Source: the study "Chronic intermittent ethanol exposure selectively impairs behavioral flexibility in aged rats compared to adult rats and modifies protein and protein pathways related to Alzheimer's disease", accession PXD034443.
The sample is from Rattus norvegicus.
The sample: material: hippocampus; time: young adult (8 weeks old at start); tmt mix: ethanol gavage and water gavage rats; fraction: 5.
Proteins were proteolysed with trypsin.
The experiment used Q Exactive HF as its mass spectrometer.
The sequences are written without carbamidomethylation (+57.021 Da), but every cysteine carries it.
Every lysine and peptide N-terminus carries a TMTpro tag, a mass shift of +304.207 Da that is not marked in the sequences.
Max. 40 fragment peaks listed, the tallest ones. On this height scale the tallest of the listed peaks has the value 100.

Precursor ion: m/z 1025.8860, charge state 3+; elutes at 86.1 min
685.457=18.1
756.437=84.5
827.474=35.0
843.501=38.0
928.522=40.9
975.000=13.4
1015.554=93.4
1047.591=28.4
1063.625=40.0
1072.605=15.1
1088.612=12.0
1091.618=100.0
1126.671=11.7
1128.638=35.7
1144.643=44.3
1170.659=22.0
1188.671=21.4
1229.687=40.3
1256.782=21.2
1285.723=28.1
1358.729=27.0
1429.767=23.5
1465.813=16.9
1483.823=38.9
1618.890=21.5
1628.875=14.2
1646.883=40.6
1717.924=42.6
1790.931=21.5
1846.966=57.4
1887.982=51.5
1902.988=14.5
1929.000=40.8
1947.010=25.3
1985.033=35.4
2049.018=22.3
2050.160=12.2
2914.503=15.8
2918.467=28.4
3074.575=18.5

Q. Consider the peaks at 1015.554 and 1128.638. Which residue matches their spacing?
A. The two peaks differ by 113.084; this matches leucine or isoleucine (L/I), residue mass 113.084.

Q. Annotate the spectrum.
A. 756.437 -> y7 | 827.474 -> y8 | 843.501 -> b5 | 928.522 -> y9 | 1015.554 -> y10 | 1063.625 -> a7 | 1091.618 -> b7 | 1128.638 -> y11 | 1170.659 -> b8-H2O | 1188.671 -> b8 | 1229.687 -> y12 | 1285.723 -> b9 | 1358.729 -> y13 | 1429.767 -> y14 | 1465.813 -> b11-H2O | 1483.823 -> b11 | 1618.890 -> a12 | 1628.875 -> b12-H2O | 1646.883 -> b12 | 1717.924 -> b13 | 1790.931 -> y17 | 1846.966 -> b14 | 1887.982 -> y18 | 1985.033 -> y19

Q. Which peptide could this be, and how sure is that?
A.
1) RPLGN[+0.9840]FTPPPTYAETLSTAPVASQVR, probability 95%

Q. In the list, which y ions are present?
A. y7, y8, y9, y10, y11, y12, y13, y14, y17, y18 and y19.